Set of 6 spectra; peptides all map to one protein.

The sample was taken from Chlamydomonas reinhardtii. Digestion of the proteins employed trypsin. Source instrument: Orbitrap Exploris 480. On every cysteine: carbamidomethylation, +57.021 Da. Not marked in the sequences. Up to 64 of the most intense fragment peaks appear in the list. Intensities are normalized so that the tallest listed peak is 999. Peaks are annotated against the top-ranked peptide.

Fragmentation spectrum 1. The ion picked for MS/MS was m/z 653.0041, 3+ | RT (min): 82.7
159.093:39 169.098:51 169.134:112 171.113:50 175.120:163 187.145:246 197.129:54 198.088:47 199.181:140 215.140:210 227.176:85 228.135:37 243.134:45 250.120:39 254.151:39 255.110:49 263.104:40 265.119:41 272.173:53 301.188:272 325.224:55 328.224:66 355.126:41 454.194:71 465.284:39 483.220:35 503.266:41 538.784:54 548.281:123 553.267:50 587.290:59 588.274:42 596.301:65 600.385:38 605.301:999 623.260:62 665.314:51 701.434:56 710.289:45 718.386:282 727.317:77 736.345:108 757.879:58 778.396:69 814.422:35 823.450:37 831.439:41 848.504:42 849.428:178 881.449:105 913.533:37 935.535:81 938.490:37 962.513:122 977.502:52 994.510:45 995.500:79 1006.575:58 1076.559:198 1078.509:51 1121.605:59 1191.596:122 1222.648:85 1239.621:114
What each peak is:
175.12  y1
548.28  y5
605.30  y6
718.39  y7
881.45  y8
995.50  y9
169.10  b2
623.26  b6
736.35  b7
849.43  b8
962.51  b9
1076.56  b10
538.78  b10^2
1239.62  b11
587.29  y6-18
588.27  y6-17
171.11  internal IG
199.18  internal LL-28
227.18  internal LL
228.14  internal LN
665.31  internal PEGHML
Sequence: APEGHMLLLNYIGGTTNR, probability 99%

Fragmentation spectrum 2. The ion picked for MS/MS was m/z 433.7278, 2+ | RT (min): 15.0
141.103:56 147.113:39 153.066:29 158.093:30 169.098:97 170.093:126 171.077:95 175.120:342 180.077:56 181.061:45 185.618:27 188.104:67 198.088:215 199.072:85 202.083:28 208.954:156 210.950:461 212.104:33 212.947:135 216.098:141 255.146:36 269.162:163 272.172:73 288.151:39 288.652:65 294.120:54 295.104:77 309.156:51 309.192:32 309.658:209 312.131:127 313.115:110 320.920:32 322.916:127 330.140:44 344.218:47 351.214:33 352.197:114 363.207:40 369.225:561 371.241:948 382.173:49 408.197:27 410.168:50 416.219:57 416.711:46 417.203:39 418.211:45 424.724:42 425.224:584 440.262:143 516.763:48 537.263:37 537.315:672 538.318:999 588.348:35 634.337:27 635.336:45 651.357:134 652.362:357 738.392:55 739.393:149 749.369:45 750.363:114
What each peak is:
175.12  y1
272.17  y2
369.23  y3
440.26  y4
537.32  y5
269.16  y5^2
651.36  y6
738.39  y7
216.10  b2
330.14  b3
158.09  y1-17
255.15  y2-17
351.21  y3-18
352.20  y3-17
634.34  y6-17
198.09  b2-18
199.07  b2-17
312.13  b3-18
313.12  b3-17
410.17  b4-17
188.10  a2
424.72  parent-18^2
Sequence: QSNPAPPR, probability 99%

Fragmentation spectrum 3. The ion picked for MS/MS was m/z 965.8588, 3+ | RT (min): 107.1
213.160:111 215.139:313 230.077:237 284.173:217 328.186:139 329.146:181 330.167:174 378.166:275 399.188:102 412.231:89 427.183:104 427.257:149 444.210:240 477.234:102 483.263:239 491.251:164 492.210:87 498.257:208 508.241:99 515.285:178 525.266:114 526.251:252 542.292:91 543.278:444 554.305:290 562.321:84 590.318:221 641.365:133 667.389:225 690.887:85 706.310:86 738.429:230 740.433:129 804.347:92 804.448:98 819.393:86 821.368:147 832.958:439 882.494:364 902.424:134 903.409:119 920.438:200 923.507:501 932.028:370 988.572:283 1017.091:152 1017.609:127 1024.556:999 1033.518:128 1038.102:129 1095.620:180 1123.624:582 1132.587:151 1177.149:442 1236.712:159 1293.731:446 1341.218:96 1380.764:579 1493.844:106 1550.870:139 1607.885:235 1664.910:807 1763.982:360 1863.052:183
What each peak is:
284.17  y2
412.23  y3
483.26  y4
554.31  y5
667.39  y6
738.43  y7
923.51  y9
1024.56  y10
1123.62  y11
562.32  y11^2
1236.71  y12
1293.73  y13
1380.76  y14
690.89  y14^2
1493.84  y15
1550.87  y16
1607.89  y17
804.45  y17^2
1664.91  y18
832.96  y18^2
1763.98  y19
882.49  y19^2
1863.05  y20
932.03  y20^2
988.57  y21^2
1038.10  y22^2
1095.62  y23^2
1177.15  y24^2
1341.22  y27^2
215.14  b2
330.17  b3
444.21  b4
543.28  b5
821.37  b7
920.44  b8
1033.52  b9
1132.59  b10
427.18  b4-17
525.27  b5-18
526.25  b5-17
804.35  b7-17
902.42  b8-18
903.41  b8-17
515.29  a5
213.16  internal VI
230.08  internal DN
328.19  internal DVI
329.15  internal DNV
378.17  internal VYD
427.26  internal DVIV
477.23  internal VYDV
491.25  internal YDVI
492.21  internal DNVY
Sequence: TLDNVYDVIVVGGGLSGLVTGQALAAQHK, probability 99%

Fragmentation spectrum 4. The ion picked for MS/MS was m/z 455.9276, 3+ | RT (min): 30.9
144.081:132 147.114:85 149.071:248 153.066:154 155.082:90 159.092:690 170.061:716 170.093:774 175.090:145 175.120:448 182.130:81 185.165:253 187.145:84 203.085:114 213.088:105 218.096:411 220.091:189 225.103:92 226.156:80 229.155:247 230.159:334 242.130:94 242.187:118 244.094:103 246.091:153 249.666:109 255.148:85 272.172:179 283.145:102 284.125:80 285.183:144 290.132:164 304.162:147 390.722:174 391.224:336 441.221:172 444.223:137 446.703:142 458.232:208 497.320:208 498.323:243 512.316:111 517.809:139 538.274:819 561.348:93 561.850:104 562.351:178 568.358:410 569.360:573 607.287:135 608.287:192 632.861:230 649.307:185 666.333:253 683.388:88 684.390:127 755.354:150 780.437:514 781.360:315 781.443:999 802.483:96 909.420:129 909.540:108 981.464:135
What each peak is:
175.12  y1
272.17  y2
497.32  y4
568.36  y5
780.44  y7
390.72  y7^2
246.09  b2
683.39  b6
255.15  y2-17
441.22  b4-17
218.10  a2
Sequence: NMVIKPDAPKPR, probability 99%

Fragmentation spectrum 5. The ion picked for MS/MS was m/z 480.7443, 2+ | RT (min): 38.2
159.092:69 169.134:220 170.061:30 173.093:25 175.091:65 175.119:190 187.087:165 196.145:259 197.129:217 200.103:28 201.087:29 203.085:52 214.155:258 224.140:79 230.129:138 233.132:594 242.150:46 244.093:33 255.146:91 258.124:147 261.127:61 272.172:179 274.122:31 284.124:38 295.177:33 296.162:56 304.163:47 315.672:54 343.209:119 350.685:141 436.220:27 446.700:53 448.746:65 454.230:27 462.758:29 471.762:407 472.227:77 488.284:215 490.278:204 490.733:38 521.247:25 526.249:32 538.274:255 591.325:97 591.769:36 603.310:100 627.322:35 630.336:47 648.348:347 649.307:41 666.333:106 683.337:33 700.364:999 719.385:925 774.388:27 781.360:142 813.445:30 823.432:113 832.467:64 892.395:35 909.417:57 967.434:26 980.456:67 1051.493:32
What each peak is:
175.12  y1
304.16  y2
488.28  y4
603.31  y5
700.36  y6
350.69  y6^2
813.45  y7
261.13  b2
683.34  y6-17
197.13  b2-64
233.13  a2
448.75  parent-64^2
284.12  internal PDA
526.25  internal PDAIE
Sequence: M[Oxidation]LPDAIER, probability 99%
Probable second peptide in the scan: QIAGTFAPR (2+), giving b2 242.15, y2 272.17, y3 343.21, y4 490.28, y5 591.33, y6 648.35, y7 719.39, y8 832.47

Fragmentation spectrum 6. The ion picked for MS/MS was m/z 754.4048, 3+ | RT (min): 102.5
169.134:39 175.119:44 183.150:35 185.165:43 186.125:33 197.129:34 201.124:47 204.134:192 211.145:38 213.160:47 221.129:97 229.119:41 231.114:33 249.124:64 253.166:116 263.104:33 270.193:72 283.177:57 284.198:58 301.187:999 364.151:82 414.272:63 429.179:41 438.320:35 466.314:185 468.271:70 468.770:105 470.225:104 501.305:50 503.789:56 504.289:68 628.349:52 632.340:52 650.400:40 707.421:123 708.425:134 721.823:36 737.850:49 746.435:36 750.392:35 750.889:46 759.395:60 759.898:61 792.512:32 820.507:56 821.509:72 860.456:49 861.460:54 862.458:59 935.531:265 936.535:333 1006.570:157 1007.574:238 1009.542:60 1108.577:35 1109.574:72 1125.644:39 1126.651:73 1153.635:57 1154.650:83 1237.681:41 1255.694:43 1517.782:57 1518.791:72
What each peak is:
204.13  y2
301.19  y3
414.27  y4
501.31  y5
632.34  y6
860.46  y8
1108.58  y10
270.19  b2
466.31  b4
650.40  b6
707.42  b7
820.51  b8
935.53  b9
468.27  b9^2
1006.57  b10
503.79  b10^2
1153.64  b11
186.13  y2-18
283.18  y3-18
253.17  b2-17
175.12  b3-18^2
438.32  a4
792.51  a8
1125.64  a11
169.13  internal PV-28
183.15  internal IP-28
197.13  internal PV
201.12  internal SI
211.15  internal IP
221.13  internal FT-28
229.12  internal LD
231.11  internal FT-18
249.12  internal FT
263.10  internal FD
364.15  internal TFD
470.23  internal PSGLD
504.29  b10^2 13C
Sequence: LRPVPSGLDAFTFDLMSIPGK, probability 99%

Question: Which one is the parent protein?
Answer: Protoporphyrinogen oxidase (Ppx1, Q9T0P9).

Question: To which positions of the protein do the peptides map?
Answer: TLDNVYDVIVVGGGLSGLVTGQALAAQHK (77-105), LRPVPSGLDAFTFDLMSIPGK (175-195), QSNPAPPR (280-287), MLPDAIER (309-316), APEGHMLLLNYIGGTTNR (441-458), NMVIKPDAPKPR (478-489).

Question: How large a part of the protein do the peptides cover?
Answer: Residues covered: 96; residues in the protein: 563; coverage: 17%.